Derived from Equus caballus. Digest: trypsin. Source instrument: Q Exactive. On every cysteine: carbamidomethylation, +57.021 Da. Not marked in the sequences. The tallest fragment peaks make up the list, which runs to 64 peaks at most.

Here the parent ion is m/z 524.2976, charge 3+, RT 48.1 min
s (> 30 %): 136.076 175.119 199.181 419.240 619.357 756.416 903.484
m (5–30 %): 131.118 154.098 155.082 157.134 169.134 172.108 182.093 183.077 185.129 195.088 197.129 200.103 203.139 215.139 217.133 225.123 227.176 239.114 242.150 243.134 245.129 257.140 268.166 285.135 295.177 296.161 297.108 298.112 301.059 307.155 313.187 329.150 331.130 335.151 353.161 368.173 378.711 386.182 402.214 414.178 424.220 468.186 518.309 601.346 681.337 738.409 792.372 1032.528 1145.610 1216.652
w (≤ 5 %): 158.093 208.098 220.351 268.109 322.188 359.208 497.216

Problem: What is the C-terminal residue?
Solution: Residue: arginine (R).

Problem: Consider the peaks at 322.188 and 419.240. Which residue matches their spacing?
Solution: Peak-to-peak difference 97.052; matches proline (P), residue mass 97.053.

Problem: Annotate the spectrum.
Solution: 157.134 (internal-AL-28) | 158.093 (y(1)-17) | 169.134 (internal-VP-28) | 172.108 (internal-QA-28) | 175.119 (y(1)) | 185.129 (internal-AL) | 197.129 (internal-VP) | 199.181 (a(2)) | 200.103 (internal-QA) | 215.139 (internal-LE-28) | 217.133 (internal-PF-28) | 225.123 (internal-LE-18) | 227.176 (b(2)) | 239.114 (internal-HT) | 242.150 (internal-LQ) | 243.134 (internal-LE) | 245.129 (internal-PF) | 257.140 (internal-FH-28) | 285.135 (internal-FH) | 313.187 (internal-LQA) | 322.188 (y(2)) | 368.173 (internal-FHT-18) | 378.711 (y(6)^2+) | 386.182 (internal-FHT) | 402.214 (y(3)-17) | 414.178 (internal-EFH) | 419.240 (y(3)) | 518.309 (y(4)) | 601.346 (y(5)-18) | 619.357 (y(5)) | 738.409 (y(6)-18) | 756.416 (y(6)) | 903.484 (y(7)) | 1032.528 (y(8)) | 1145.610 (y(9)) | 1216.652 (y(10))

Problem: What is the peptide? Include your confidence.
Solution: ILQALEFHTVPFR (confidence 99%)

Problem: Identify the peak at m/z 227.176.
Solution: m/z 227.176 is b(2): the first 2 residues (IL), charge 1+.

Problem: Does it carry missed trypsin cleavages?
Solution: No missed sites.

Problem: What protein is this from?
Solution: Galectin-3-binding protein (LGALS3BP, A0A3Q2I8H8), residues 377 to 389.

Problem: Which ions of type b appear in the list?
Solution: b2.